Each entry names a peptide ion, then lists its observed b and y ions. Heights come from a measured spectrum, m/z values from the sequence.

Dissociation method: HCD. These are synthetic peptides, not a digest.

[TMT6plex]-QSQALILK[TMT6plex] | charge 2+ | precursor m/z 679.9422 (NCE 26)
358.2288 <71> <b1>
376.2757 <68> <y1>
445.2608 <16> <b2>
489.3598 <75> <y2>
573.3194 <36> <b3>
602.4438 <51> <y3>
644.3565 <22> <b4>
715.5280 <48> <y4>
757.4406 <44> <b5>
786.5651 <30> <y5>
870.5247 <59> <b6>
983.6087 <48> <b7>
1001.6556 <100> <y7>

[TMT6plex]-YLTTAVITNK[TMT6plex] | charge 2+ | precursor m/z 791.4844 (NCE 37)
376.2757 <44> <y1>
393.2336 <100> <b1>
490.3187 <34> <y2>
506.3176 <52> <b2>
591.3663 <67> <y3>
607.3653 <38> <b3>
704.4504 <48> <y4>
708.4130 <40> <b4>
779.4501 <66> <b5>
803.5188 <27> <y5>
874.5559 <22> <y6>
878.5185 <70> <b6>
975.6036 <23> <y7>
991.6025 <28> <b7>
1076.6512 <28> <y8>
1092.6503 <8> <b8>
1189.7354 <16> <y9>
1206.6931 <4> <b9>

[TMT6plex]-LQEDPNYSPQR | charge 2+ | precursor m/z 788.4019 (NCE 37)
175.1190 <13> <y1>
343.2543 <19> <b1>
400.2303 <8> <y3>
471.3128 <11> <b2>
487.2623 <5> <y4>
600.3555 <10> <b3>
650.3256 <2> <y5>
715.3824 <69> <b4>
764.3686 <1> <y6>
861.4213 <100> <y7>
926.4781 <8> <b6>
976.4483 <3> <y8>
1089.5414 <3> <b7>
1105.4908 <2> <y9>
1176.5735 <4> <b8>
1233.5494 <4> <y10>
1401.6848 <2> <b10>

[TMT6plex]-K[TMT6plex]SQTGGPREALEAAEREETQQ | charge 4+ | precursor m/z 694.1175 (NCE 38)
147.0764 <100> <y1>
294.2177 <25> <b1^2>
401.7630 <38> <b3^2>
424.2592 <50> <b8^3>
452.2868 <12> <b4^2>
467.2734 <25> <b9^3>
480.7976 <25> <b5^2>
490.9525 <25> <b10^3>
509.3083 <50> <b6^2>
528.6472 <25> <b11^3>
571.6614 <88> <b12^3>
595.3404 <50> <b13^3>
619.0195 <50> <b14^3>
700.4066 <25> <b9^2>
790.3690 <25> <y6>
800.0958 <50> <b18^3>
833.7783 <50> <b19^3>
856.9884 <38> <b12^2>
876.4645 <62> <b20^3>
892.5070 <25> <b13^2>
928.0255 <25> <b14^2>
986.4720 <12> <y18^2>
990.4487 <25> <y8>
1061.4858 <38> <y9>
1094.0172 <12> <y20^2>

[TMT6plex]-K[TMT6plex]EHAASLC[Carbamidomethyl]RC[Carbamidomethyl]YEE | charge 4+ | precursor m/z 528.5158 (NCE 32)
148.0604 <41> <y1>
285.1814 <15> <b3^3>
294.2177 <4> <b1^2>
308.8604 <25> <b4^3>
332.5395 <18> <b5^3>
358.7390 <12> <b2^2>
361.5501 <11> <b6^3>
427.2684 <62> <b3^2>
462.7870 <28> <b4^2>
498.3055 <17> <b5^2>
504.6221 <19> <b9^3>
541.8216 <31> <b6^2>
557.9656 <53> <b10^3>
598.3636 <7> <b7^2>
612.3201 <55> <b11^3>
655.3343 <100> <b12^3>
756.2981 <4> <y5>
916.3287 <12> <y6>
1029.4128 <3> <y7>
1116.4448 <6> <y8>

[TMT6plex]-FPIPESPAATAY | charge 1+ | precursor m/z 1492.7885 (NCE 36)
253.1183 <2> <y2>
377.2386 <100> <b1>
474.2914 <60> <b2>
587.3754 <63> <b3>
593.2930 <9> <y6>
680.3250 <2> <y7>
813.4708 <16> <b5>
900.5028 <8> <b6>
906.4203 <4> <y9>
1068.5928 <3> <b8>
1139.6299 <2> <b9>

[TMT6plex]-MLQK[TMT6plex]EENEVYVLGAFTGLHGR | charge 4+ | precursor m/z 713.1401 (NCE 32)
175.1190 <7> <y1>
232.1404 <3> <y2>
270.1561 <3> <y5^2>
320.6799 <4> <y6^2>
369.1993 <5> <y3>
394.2141 <7> <y7^2>
458.2434 <11> <y9^2>
480.3093 <3> <b4^2>
482.2834 <4> <y4>
514.7855 <6> <y10^2>
539.3049 <18> <y5>
544.8306 <8> <b5^2>
609.3519 <10> <b6^2>
640.3525 <20> <y6>
666.3733 <13> <b7^2>
730.8946 <61> <b8^2>
780.4288 <86> <b9^2>
787.4210 <23> <y7>
830.4498 <5> <y20^3>
858.4581 <13> <y8>
861.9604 <100> <b10^2>
911.4947 <59> <b11^2>
915.4796 <59> <y9>
968.0367 <11> <b12^2>
996.5474 <18> <b13^2>
1028.5636 <26> <y10>
1032.0660 <10> <b14^2>
1127.6320 <8> <y11>
1290.6953 <5> <y12>

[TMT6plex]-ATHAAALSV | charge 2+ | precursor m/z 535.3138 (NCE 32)
118.0863 <2> <y1>
205.1183 <15> <y2>
301.2073 <1> <b1>
305.6791 <38> <b4^2>
318.2024 <2> <y3>
341.1977 <82> <b5^2>
376.7163 <100> <b6^2>
402.2550 <3> <b2>
433.2583 <5> <b7^2>
476.7743 <2> <b8^2>
539.3139 <6> <b3>
610.3510 <4> <b4>
681.3881 <4> <b5>
752.4252 <5> <b6>

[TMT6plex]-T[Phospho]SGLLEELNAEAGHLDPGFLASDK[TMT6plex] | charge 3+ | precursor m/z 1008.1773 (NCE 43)
376.2757 <100> <y1>
411.1842 <12> <b1>
491.3027 <15> <y2>
555.2377 <5> <b3>
578.3347 <34> <y3>
649.3718 <26> <y4>
668.3218 <24> <b4>
762.4559 <16> <y5>
781.4058 <17> <b5>
909.5243 <8> <y6>
910.4484 <13> <b6>
966.5458 <10> <y7>
1039.4910 <13> <b7>
1063.5985 <48> <y8>
1178.6255 <8> <y9>

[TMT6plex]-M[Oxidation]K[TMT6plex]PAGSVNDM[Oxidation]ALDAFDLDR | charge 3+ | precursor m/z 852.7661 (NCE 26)
175.1190 <50> <y1>
367.7354 <20> <b2^2>
403.2299 <50> <y3>
523.8071 <10> <b6^2>
573.3413 <30> <b7^2>
630.3627 <20> <b8^2>
665.3253 <10> <y5>
687.8762 <100> <b9^2>
736.3624 <70> <y6>
761.3939 <30> <b10^2>
796.9125 <30> <b11^2>
851.3893 <30> <y7>
910.9680 <60> <b13^2>
946.4865 <10> <b14^2>
964.4734 <30> <y8>
1035.5105 <20> <y9>
1077.5342 <30> <b16^2>
1182.5459 <30> <y10>
1191.5897 <20> <b18^2>
1411.6158 <10> <y12>

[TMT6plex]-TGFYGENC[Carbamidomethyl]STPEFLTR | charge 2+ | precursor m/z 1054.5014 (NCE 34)
175.1190 <67> <y1>
276.1666 <22> <y2>
331.2179 <71> <b1>
388.2393 <43> <b2>
389.2507 <22> <y3>
535.3077 <100> <b3>
536.3191 <94> <y4>
698.3711 <60> <b4>
755.3926 <21> <b5>
762.4145 <53> <y6>
863.4622 <10> <y7>
884.4351 <45> <b6>
950.4942 <16> <y8>
998.4781 <26> <b7>
1110.5248 <20> <y9>
1158.5087 <16> <b8>
1224.5677 <33> <y10>
1245.5408 <22> <b9>
1346.5884 <42> <b10>
1353.6104 <10> <y11>
1410.6318 <34> <y12>
1572.6838 <11> <b12>
1573.6952 <32> <y13>
1720.7635 <12> <y14>
1777.7850 <8> <y15>